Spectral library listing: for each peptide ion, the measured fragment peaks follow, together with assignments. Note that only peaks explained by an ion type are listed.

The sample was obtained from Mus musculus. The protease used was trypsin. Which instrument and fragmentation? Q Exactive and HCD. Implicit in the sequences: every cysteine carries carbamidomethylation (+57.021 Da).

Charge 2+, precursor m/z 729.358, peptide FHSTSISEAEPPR
mz 1173.579 intens 0.934 = y11
mz 1086.534 intens 0.206 = y10
mz 985.502 intens 0.079 = y9
mz 785.374 intens 0.212 = y7
mz 720.351 intens 0.093 = prec-H2O++
mz 655.818 intens 0.202 = y12++
mz 646.819 intens 0.078 = y12-H2O++
mz 569.304 intens 0.076 = y5
mz 369.225 intens 0.384 = y3
mz 352.201 intens 0.063 = y3-NH3
mz 285.135 intens 1.000 = b2
mz 257.139 intens 0.189 = a2
mz 175.119 intens 0.121 = y1
mz 110.072 intens 0.225 = Imm-H
Estimated confidence: 0.99